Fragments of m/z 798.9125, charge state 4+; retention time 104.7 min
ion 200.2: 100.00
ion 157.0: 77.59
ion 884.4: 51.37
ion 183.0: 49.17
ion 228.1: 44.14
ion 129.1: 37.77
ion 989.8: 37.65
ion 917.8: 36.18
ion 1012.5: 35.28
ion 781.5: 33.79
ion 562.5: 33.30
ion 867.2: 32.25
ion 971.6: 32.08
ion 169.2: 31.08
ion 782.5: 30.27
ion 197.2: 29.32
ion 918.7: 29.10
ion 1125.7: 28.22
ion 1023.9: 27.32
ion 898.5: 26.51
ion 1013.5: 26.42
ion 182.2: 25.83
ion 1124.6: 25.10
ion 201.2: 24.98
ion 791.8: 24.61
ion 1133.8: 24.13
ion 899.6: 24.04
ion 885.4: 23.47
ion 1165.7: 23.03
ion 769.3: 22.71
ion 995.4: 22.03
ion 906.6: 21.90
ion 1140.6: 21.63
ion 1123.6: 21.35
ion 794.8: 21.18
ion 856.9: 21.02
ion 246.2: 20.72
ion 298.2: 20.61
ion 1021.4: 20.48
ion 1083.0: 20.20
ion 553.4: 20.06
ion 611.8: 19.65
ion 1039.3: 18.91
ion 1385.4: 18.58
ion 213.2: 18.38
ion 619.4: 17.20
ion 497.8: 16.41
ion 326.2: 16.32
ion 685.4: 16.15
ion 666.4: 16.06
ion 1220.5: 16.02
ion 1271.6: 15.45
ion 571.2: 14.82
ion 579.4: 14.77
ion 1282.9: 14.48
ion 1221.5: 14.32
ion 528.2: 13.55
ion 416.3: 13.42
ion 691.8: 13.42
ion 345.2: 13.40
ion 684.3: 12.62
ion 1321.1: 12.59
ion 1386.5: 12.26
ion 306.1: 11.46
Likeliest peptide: QVPVESDLQEIIKEISIMQQCDSPHVVK (confident, 98%)
Chemical formula: C138H230N36O46S2
Calculated monoisotopic mass: 3191.6206 Da
Error: +0.1 ppm
Explained intensity: 34%
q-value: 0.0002
Protein: Serine/threonine-protein kinase 4 (Stk4, Q9JI11)
Species: Mus musculus
Precursor neutral mass: 3191.621 Da
Residues the ladder does not order: Q1-V2, P3-V4, S6-E10, I11-I17, P24-H25, V27-K28
Labelled peaks:
a2+	200.2
y8+	884.4
b2+	228.1
y1-H2O+	129.1
y9+	1012.5
y7+	781.5
b10+	1125.7
y9+ isotope	1013.5
y8+ isotope	885.4
y10+	1140.6
y10-NH3+	1123.6
y2+	246.2
b5+	553.4
y24++	1385.4
y6+	666.4
y11+	1271.6
y5+	579.4
y3+	345.2
y23++	1321.1

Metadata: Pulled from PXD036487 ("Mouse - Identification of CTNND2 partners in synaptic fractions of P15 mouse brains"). The specimen is from Mus musculus. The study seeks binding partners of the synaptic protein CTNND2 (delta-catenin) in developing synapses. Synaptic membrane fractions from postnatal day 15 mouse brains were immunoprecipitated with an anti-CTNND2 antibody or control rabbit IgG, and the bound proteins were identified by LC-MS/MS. Recorded for this sample: strain: Swiss; material: brain synaptic membrane fraction; time: postnatal day 15. Digestion protease: trypsin. Fragmentation by HCD; spectra measured on Orbitrap Fusion. Fragments were measured at unit resolution, so match them within 0.5 m/z.